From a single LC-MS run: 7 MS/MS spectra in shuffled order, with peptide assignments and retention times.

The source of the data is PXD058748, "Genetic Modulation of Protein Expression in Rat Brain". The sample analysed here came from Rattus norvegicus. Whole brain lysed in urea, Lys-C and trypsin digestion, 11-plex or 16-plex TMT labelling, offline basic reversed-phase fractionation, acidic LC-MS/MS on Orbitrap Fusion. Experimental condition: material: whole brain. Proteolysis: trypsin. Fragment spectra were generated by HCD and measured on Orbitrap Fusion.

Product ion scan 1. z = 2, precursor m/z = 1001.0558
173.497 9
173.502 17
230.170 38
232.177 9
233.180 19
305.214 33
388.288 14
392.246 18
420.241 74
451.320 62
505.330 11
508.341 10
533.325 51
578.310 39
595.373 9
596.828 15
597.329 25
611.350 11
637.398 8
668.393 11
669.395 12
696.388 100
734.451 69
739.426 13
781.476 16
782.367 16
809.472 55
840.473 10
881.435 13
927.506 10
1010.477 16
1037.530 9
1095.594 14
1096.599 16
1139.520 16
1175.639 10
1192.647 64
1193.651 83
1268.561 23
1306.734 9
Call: (+304.21)-DIYLPPASTGSSGK(+304.21) [almost certain]
Assigned peaks: 305.214: whole tag, 392.246: a(1), 420.241: b(1), 451.320: y(1), 505.330: a(2), 508.341: y(2), 533.325: b(2), 595.373: y(3), 596.828: y(10)++, 668.393: a(3), 696.388: b(3), 739.426: y(5), 781.476: a(4), 809.472: b(4), 840.473: y(6), 927.506: y(7), 1095.594: y(9), 1096.599: y(9) M+1, 1192.647: y(10), 1193.651: y(10) M+1
Retention time: 57.6 min

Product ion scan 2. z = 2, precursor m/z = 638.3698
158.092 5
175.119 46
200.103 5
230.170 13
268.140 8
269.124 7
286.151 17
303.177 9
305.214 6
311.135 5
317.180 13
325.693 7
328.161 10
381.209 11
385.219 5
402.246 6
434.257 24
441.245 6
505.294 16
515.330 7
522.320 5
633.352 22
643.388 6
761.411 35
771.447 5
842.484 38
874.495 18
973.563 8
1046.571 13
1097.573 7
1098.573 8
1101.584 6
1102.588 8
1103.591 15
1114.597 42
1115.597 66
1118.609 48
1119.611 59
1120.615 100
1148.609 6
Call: (+304.21)-EAQQLVQR [almost certain]
Assigned peaks: 158.092: y(1)-NH3, 175.119: y(1), 286.151: y(2)-NH3, 303.177: y(2), 305.214: whole tag, 328.161: internal AQQ, 385.219: y(3)-NH3, 402.246: y(3), 434.257: b(1), 441.245: internal AQQL, 505.294: b(2), 515.330: y(4), 633.352: b(3), 643.388: y(5), 761.411: b(4), 771.447: y(6), 842.484: y(7), 874.495: b(5), 973.563: b(6)
Retention time: 22.7 min

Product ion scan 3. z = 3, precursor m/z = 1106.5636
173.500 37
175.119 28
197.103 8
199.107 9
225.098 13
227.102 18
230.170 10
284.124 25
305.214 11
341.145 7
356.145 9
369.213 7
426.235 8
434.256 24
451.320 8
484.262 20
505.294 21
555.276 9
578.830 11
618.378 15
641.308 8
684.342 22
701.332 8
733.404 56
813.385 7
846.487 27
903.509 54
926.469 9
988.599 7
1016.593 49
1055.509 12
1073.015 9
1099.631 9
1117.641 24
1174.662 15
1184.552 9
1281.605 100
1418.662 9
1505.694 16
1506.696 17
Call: (+304.21)-EALDLGITGPEGIEISHPEELEAEATHR [almost certain]
Assigned peaks: 175.119: y(1), 197.103: internal SH-CO, 199.107: internal PE-CO, 225.098: internal SH, 227.102: internal PE, 284.124: internal GPE, 305.214: whole tag, 341.145: internal GPEG, 356.145: internal PEE, 369.213: internal ITGP, 434.256: b(1), 484.262: y(4), 505.294: b(2), 618.378: b(3), 641.308: y(11)++, 684.342: y(6), 733.404: b(4), 813.385: y(7), 846.487: b(5), 903.509: b(6), 926.469: y(8), 988.599: a(7), 1016.593: b(7), 1055.509: y(9), 1099.631: b(8)-H2O, 1117.641: b(8), 1174.662: b(9), 1184.552: y(10), 1281.605: y(11), 1418.662: y(12), 1505.694: y(13), 1506.696: y(13) M+1
Retention time: 88.5 min

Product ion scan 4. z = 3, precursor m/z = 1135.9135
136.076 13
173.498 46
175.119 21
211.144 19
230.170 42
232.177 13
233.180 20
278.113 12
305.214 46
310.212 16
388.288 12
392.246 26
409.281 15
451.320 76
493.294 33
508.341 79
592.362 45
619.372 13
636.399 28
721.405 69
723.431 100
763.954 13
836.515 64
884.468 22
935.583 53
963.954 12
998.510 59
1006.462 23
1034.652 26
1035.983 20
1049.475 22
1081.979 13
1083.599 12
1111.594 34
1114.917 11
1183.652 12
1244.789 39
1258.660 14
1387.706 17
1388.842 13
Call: (+304.21)-STVEYNIFEGM(+15.99)EC(+57.02)HGSPLVVISQGK(+304.21) [almost certain]
Assigned peaks: 136.076: Imm-Y, 211.144: internal PL, 278.113: internal YN, 305.214: whole tag, 310.212: internal PLV, 392.246: b(1), 409.281: internal PLVV, 451.320: y(1), 493.294: b(2), 508.341: y(2), 592.362: b(3), 619.372: y(3)-NH3, 636.399: y(3), 721.405: b(4), 723.431: y(4), 836.515: y(5), 884.468: b(5), 935.583: y(6), 998.510: b(6), 1034.652: y(7), 1083.599: a(7), 1111.594: b(7), 1244.789: y(9), 1258.660: b(8), 1387.706: b(9), 1388.842: y(11)
Retention time: 90.4 min

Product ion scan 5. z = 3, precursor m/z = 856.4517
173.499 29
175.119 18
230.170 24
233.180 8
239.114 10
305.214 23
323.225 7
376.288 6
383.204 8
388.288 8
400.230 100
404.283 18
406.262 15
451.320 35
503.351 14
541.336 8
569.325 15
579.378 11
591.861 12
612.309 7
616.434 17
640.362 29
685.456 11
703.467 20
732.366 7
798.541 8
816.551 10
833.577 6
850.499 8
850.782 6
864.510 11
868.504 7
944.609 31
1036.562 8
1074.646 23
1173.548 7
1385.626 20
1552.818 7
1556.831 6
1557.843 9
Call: (+304.21)-VVLSLQHTPDATSNSTPDPQR [almost certain]
Assigned peaks: 175.119: y(1), 239.114: internal HT, 305.214: whole tag, 376.288: a(1), 383.204: y(3)-NH3, 400.230: y(3), 404.283: b(1), 503.351: b(2), 541.336: b(7)++, 591.861: b(8)++, 612.309: y(5), 616.434: b(3), 685.456: b(4)-H2O, 703.467: b(4), 798.541: b(5)-H2O, 816.551: b(5), 850.782: precursor-NH3+++, 944.609: b(6), 1173.548: y(11), 1385.626: y(13)
Retention time: 50.9 min

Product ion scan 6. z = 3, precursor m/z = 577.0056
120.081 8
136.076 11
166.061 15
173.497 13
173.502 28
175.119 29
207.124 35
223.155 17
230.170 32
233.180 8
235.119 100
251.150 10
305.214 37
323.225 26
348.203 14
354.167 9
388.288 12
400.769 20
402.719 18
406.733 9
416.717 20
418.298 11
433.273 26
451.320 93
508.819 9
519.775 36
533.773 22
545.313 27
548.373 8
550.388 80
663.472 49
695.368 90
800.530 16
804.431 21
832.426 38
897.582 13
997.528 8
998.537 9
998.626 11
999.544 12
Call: (+304.21)-QFDHPHIVK(+304.21) [almost certain]
Assigned peaks: 120.081: Imm-F, 207.124: internal HP-CO, 223.155: internal HI-CO, 235.119: internal HP, 251.150: internal HI, 305.214: whole tag, 348.203: internal PHI, 400.769: y(4)++, 416.717: b(4)++, 433.273: b(1), 451.320: y(1), 533.773: b(6)++, 550.388: y(2), 663.472: y(3), 695.368: b(3), 800.530: y(4), 804.431: a(4), 832.426: b(4), 897.582: y(5)
Retention time: 34.0 min

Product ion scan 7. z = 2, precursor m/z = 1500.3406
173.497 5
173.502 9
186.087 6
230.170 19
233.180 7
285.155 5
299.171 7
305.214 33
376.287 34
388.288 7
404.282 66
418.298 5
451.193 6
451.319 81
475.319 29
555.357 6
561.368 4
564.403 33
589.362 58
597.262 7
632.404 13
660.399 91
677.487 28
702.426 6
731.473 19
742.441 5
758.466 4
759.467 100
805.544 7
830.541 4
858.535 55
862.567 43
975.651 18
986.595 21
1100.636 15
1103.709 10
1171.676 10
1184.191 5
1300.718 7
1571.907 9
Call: (+304.21)-VANAVVQNAEQGPNAEQLGQLLK(+304.21) [almost certain]
Assigned peaks: 186.087: internal AN, 285.155: internal NAV, 299.171: internal QLG, 305.214: whole tag, 376.287: a(1), 404.282: b(1), 451.319: y(1), 475.319: b(2), 561.368: a(3), 564.403: y(2), 589.362: b(3), 632.404: a(4), 660.399: b(4), 677.487: y(3), 731.473: a(5), 742.441: b(5)-NH3, 759.467: b(5), 805.544: y(4), 830.541: a(6), 858.535: b(6), 862.567: y(5), 975.651: y(6), 986.595: b(7), 1100.636: b(8), 1103.709: y(7), 1171.676: b(9), 1300.718: b(10), 1571.907: y(12)
Retention time: 91.9 min